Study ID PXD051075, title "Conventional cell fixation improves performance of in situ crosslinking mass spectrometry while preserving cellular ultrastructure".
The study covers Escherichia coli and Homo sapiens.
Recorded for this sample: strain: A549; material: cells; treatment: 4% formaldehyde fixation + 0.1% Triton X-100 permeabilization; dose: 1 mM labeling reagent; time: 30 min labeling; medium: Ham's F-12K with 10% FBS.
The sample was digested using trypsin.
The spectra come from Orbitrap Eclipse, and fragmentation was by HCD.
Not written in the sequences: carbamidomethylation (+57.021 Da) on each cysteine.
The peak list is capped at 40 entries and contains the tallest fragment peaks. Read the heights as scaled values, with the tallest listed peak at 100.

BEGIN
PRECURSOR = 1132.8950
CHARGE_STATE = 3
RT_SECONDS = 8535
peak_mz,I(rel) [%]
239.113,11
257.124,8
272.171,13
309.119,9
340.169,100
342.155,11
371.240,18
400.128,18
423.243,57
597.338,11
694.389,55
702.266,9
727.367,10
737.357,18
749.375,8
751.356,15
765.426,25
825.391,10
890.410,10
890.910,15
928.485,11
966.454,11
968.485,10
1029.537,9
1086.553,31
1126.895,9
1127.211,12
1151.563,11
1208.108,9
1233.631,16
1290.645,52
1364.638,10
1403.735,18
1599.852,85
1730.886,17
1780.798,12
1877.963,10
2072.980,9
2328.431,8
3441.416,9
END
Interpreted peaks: 272.171 = y2 | 342.155 = int. GHF | 371.240 = y3 | 597.338 = y5 | 694.389 = y6 | 751.356 = b13-18^2 | 765.426 = y7 | 825.391 = b14-17^2 | 890.410 = b15-18^2 | 890.910 = b15-17^2 | 928.485 = y8 | 966.454 = b8-17 | 1029.537 = y9 | 1086.553 = y10 | 1126.895 = prec-18^3 | 1127.211 = prec-17^3 | 1233.631 = y11 | 1290.645 = y12 | 1364.638 = b12-18 | 1403.735 = y13 | 1599.852 = y15 | 1730.886 = y16 | 1780.798 = b15-17 | 1877.963 = y17
Potential peptides:
  DSKHQCVKLNDGHFMPVLGFGTYAPPEVPR (90%)
PTMs: only the fixed ones; Elemental formula: C152H230N42O43S2; Monoisotopic mass: 3395.6543 Da; Precursor mass error: +2.6 ppm; Bond coverage: 14 of 29; Taxon: Homo sapiens; Stretches of unproven order: D1-H13, P16-V17, P26-E27, P29-R30